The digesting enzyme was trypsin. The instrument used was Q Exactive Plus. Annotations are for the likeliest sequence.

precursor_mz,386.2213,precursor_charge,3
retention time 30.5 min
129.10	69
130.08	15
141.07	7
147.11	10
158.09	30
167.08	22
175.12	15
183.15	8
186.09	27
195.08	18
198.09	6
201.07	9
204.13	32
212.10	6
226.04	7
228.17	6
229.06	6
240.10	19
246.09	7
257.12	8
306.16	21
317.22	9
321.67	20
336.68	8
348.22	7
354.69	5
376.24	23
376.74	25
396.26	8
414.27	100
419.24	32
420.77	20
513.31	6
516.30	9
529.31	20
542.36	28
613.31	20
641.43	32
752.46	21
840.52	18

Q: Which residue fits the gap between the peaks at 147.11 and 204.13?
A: Spacing 57.02 -> glycine (G), residue mass 57.02.

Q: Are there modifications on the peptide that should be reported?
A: Modifications to report: none.

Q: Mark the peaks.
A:
m/z 414.27: y4
m/z 129.10: y1-H2O
m/z 204.13: y2
m/z 641.43: y6
m/z 158.09: NA-CO internal
m/z 542.36: y5
m/z 186.09: NA internal
m/z 376.74: y7-NH3(2+)
m/z 752.46: y7-NH3
m/z 420.77: y8(2+)
m/z 840.52: y8
m/z 130.08: y1-NH3
m/z 147.11: y1
m/z 317.22: y3
m/z 257.12: NAA internal
m/z 396.26: y4-H2O
m/z 246.09: b2
m/z 228.17: VK internal
m/z 229.06: b2-NH3
m/z 513.31: y10(2+)

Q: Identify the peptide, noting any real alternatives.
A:
#1 MNAAQVKPLGK | very high